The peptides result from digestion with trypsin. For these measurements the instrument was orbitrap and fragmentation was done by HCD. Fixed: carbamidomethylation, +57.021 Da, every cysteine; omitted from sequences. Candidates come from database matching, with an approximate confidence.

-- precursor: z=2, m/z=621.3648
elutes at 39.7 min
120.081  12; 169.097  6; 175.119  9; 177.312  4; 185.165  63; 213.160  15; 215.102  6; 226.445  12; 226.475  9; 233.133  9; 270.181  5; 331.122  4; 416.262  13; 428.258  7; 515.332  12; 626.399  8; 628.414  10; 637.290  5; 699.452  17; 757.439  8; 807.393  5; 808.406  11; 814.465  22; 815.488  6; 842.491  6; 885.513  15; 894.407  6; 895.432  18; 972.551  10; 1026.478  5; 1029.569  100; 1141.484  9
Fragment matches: y1 at 175.119, a2 at 185.165, b2 at 213.160, b3 at 270.181, GSAD internal at 331.122, y4 at 416.262, y5 at 515.332, y6 at 628.414, y7 at 699.452, y9 at 885.513, y10 at 972.551, y11 at 1029.569
Peptide call: VIGSADALVAAVR [99%]
Mods: none
Calculated monoisotopic mass: 1240.7139 Da
Error: +0.9 ppm
Intensity explained: 61%
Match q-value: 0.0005